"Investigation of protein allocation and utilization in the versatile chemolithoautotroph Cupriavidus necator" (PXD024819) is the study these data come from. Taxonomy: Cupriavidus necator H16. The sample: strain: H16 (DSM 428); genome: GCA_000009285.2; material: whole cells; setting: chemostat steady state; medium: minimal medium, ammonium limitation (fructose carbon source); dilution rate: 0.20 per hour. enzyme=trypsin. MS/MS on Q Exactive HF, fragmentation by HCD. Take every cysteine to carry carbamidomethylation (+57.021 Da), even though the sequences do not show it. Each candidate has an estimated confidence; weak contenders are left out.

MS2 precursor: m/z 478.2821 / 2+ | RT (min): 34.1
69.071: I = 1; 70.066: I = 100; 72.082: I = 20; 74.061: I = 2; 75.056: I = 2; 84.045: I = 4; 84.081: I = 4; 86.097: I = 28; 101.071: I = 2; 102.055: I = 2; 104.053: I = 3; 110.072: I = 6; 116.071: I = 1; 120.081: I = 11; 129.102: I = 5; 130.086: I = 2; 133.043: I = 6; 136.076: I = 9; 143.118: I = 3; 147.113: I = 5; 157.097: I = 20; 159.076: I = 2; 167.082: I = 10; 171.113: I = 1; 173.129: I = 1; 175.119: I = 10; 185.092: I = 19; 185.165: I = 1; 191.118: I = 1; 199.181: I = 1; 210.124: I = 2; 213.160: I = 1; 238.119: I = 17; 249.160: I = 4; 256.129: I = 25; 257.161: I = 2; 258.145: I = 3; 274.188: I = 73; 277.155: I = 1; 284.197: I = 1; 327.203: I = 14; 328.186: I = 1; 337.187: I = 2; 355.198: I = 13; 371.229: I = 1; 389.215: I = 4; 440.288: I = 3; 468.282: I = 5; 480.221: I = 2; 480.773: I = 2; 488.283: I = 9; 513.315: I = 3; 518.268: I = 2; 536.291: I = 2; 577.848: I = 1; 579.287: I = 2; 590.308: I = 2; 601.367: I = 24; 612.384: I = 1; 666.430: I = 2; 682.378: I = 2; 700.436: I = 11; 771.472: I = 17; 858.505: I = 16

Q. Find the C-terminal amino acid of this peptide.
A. Arginine, written R.

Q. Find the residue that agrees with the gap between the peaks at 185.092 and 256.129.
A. Gap of 71.037 observed, consistent with residue mass 71.037 for alanine (A).

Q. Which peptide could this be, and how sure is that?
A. PSAVLVDVR, probability 99%

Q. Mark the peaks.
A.
y(1)	175.119
y(2)	274.188
y(3)	389.215
y(4)	488.283
y(5)	601.367
y(6)	700.436
y(7)	771.472
y(8)	858.505
b(2)	185.092
b(3)	256.129
b(4)	355.198
b(5)	468.282
b(7)	682.378
y(2)-NH3	257.161
b(2)-H2O	167.082
b(3)-H2O	238.119
b(4)-H2O	337.187
a(2)	157.097
a(4)	327.203
a(5)	440.288
int(AV-CO)	143.118
int(SA)	159.076
int(AV)	171.113
int(VL-CO)	185.165
int(VL)	213.160
int(SAV)	258.145
int(AVL)	284.197
int(LVD)	328.186
int(SAVL)	371.229
Imm-P	70.066
Imm-V	72.082
Imm-L/I	86.097